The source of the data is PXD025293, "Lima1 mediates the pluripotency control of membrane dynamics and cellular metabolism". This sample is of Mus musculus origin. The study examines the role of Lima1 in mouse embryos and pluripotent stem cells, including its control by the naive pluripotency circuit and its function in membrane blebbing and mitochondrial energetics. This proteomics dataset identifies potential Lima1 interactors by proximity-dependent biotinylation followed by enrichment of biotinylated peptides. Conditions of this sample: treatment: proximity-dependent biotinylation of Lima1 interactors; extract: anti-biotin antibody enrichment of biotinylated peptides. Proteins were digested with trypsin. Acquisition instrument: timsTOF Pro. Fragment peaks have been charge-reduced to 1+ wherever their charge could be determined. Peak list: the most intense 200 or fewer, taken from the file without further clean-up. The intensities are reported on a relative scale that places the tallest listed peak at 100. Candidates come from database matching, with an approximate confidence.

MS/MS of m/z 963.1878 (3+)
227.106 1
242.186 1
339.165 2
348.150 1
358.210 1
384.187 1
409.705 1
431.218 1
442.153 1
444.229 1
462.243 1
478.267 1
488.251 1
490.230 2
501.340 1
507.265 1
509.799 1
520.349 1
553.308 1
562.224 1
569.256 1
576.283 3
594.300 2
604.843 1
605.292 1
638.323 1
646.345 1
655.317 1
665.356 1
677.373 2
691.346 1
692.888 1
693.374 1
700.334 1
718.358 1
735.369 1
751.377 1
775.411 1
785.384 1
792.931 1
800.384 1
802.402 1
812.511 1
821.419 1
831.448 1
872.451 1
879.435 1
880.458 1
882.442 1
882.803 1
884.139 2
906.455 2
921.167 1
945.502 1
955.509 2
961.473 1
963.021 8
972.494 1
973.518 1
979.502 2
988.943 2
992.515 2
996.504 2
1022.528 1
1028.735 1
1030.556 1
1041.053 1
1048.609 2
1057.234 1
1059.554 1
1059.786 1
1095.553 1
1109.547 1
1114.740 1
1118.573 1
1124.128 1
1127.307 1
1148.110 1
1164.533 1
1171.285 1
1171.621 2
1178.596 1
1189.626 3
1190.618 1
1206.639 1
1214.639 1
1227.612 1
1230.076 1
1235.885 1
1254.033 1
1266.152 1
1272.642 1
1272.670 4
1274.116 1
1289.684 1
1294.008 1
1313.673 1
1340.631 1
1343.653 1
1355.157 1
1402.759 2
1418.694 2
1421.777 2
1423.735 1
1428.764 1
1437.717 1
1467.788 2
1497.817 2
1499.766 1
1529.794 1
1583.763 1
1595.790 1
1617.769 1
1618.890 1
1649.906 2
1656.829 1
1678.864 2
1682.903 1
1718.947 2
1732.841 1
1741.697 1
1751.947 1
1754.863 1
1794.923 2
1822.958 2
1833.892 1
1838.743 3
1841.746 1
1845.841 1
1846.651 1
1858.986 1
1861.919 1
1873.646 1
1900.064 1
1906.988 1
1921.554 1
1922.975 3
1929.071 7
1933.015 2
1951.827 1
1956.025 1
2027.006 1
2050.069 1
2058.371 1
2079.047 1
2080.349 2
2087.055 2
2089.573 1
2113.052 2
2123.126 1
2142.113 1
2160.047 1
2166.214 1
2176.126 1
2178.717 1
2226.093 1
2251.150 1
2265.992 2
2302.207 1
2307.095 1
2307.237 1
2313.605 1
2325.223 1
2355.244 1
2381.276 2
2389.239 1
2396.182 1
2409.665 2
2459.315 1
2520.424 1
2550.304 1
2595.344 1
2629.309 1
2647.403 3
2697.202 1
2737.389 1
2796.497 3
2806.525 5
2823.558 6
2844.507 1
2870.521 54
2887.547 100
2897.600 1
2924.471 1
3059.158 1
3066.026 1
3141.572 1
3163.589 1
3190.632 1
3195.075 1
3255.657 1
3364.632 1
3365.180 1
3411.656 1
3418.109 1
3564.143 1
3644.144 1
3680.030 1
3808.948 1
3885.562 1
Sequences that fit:
* QLGAHSPSTLLTTLM[+15.9949]FFNTKYFLLK, probable
PTMs: oxidation on M15 | Chemical formula: C136H211N31O36S | Theoretical neutral mass: 2886.5354 Da | Share of listed intensity explained: 32% | From protein: Transcriptional regulator QRICH1 (Qrich1, Q3UA37) | Protein's organism: Mus musculus | Precursor neutral mass: 2886.542 Da | Order not shown by the fragments: Q1-L2, G3-H5, S8-T9, T13-L14, M15-Y21, F22-K25
Peak assignments:
520.349: y4
1467.788: y11
2381.276: y20
882.803: y23^3
507.265: b5
594.300: b6
691.346: b7
879.435: b9
992.515: b10
553.308: b11^2
1206.639: b12
242.186: y2-H2O
1718.947: y14-CH4SO
576.283: b6-H2O
431.218: b9-H2O^2
488.251: b10-NH3^2
1189.626: b12-NH3
1289.684: b13-H2O
1402.759: b14-H2O
775.411: b15-H2O^2
979.502: b18-H2O^2
2887.547: precursor